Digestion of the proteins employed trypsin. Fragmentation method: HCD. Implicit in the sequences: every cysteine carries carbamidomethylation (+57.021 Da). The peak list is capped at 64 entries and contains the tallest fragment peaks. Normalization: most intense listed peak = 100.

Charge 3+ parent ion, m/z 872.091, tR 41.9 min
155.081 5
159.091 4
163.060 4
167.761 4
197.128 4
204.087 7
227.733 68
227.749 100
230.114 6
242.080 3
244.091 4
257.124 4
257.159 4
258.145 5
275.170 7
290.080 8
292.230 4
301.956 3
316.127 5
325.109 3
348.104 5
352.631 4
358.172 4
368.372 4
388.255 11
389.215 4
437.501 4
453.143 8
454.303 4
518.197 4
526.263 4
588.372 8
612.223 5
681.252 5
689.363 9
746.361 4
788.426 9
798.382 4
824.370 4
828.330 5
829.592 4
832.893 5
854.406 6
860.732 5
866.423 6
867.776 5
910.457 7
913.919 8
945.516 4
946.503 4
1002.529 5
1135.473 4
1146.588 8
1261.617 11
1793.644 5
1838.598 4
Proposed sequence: ATQQFLVYCEIDGSGNGWTVLQK, highly likely, 90%
Modifications: only the fixed ones; Monoisotopic mass: 2613.2533 Da; Share of listed intensity explained: 28%; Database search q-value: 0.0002; Observed mass: 2613.251 Da
Assigned peaks: 155.081 is b2-H2O+, 159.091 is imm(W), 257.159 is y2-H2O+, 258.145 is y2-NH3+, 275.170 is y2+, 316.127 is int. GSGN, 358.172 is int. TQQ, 388.255 is y3+, 389.215 is int. QFL, 453.143 is int. YCE, 588.372 is y5+, 689.363 is b6+, 788.426 is b7+, 866.423 is prec-NH3+++, 913.919 is y16++, 945.516 is y8+, 1002.529 is y9+, 1146.588 is y11+, 1261.617 is y12+